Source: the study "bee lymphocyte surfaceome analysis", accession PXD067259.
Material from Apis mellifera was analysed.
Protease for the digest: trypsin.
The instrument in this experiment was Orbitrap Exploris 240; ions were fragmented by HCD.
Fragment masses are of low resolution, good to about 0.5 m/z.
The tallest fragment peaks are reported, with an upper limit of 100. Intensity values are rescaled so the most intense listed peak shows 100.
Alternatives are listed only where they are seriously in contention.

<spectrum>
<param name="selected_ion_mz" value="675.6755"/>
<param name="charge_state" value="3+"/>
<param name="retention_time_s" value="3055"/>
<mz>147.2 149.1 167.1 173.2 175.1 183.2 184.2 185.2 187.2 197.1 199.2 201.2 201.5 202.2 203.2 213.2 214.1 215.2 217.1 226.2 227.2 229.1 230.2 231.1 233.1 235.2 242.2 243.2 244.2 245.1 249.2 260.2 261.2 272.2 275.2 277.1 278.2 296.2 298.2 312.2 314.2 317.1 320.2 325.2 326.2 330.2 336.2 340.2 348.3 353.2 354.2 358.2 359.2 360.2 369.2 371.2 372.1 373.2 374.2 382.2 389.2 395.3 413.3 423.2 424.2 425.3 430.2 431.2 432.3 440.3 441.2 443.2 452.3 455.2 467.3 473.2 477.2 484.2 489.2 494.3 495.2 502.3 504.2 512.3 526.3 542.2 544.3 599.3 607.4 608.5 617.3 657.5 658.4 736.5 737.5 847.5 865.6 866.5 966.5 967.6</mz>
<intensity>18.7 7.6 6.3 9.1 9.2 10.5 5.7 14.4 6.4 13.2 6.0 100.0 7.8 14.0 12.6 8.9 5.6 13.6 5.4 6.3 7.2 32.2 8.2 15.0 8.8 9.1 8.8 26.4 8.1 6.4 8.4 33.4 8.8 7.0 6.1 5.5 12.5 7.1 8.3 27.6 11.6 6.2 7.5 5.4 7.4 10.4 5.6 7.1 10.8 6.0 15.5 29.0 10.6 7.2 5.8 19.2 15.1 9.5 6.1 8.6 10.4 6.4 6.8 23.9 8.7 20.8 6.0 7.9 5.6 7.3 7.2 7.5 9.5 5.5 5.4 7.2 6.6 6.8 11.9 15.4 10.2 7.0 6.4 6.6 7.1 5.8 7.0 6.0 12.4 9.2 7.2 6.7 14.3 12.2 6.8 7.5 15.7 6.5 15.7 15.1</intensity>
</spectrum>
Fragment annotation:
147.2,y1+ +K
260.2,y2+ +L
423.2,y3+ +Y
494.3,y4+ +A
607.4,y5+ +L
736.5,y6+ +E
865.6,y7+ +E
966.5,y8+ +T
229.1,b2+ +DL
358.2,b3+ +E
489.2,b4+ +M
617.3,b5+ +Q
242.2,y2-H2O+
243.2,y2-NH3+
847.5,y7-H2O+
340.2,b3-H2O+
599.3,b5-H2O+
201.2,a2+
330.2,a3+
424.2,y3+ iso1
737.5,y6+ iso1
866.5,y7+ iso1
Peptide candidates: {"DLEMQIESLTEELAYLK": "99%"}
Elemental formula: C89H145N19O32S
Theoretical neutral mass: 2024.0024 Da
Mass error: +1.1 ppm
Intensity explained: 37%
Measured neutral mass: 2024.005 Da
Termini: one end was not made by the enzyme
Order not fixed by the main ion series: D1-L2, I6-L9